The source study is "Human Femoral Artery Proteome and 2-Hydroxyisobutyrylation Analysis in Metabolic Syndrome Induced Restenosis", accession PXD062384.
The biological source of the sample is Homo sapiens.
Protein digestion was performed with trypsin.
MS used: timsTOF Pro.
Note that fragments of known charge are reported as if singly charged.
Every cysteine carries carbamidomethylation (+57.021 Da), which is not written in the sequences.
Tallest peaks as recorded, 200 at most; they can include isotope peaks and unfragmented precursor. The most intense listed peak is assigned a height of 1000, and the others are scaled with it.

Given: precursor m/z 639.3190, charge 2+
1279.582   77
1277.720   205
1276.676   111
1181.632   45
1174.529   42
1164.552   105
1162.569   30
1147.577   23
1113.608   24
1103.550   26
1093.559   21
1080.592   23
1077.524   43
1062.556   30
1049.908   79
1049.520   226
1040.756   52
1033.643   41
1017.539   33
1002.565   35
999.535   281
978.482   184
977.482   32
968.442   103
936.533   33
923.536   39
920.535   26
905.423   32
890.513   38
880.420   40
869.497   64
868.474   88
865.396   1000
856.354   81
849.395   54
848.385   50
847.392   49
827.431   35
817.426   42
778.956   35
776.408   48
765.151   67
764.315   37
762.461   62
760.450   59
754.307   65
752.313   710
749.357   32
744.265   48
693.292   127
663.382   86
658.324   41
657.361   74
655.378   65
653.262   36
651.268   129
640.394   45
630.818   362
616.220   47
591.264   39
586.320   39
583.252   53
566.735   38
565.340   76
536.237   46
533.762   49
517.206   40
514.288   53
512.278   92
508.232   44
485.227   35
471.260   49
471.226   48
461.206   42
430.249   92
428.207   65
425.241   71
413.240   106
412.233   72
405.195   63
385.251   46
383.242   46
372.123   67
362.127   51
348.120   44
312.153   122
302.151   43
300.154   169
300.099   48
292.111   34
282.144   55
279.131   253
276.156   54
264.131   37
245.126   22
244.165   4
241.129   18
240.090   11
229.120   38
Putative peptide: LDAILTDMEEK
Probability: 0.99
Mods: none | Calculated mass: 1276.6221 Da | Error: +1.1 ppm | Explained intensity: 39% | Protein: 5-phosphohydroxy-L-lysine phospho-lyase (PHYKPL, Q8IUZ5) | Organism: Homo sapiens | Measured neutral mass: 1276.623 Da | Stretches of unproven order: E10-K11
Ions assigned: 276.16 is y2; 405.20 is y3; 536.24 is y4; 651.27 is y5; 752.31 is y6; 865.40 is y7; 978.48 is y8; 1049.52 is y9; 1164.55 is y10; 229.12 is b2; 300.15 is b3; 413.24 is b4; 847.39 is y7-H2O; 848.39 is y7-NH3; 282.14 is b3-H2O; 348.12 is internal-TDM; 461.21 is internal-LTDM; 849.40 is y7-NH3 13C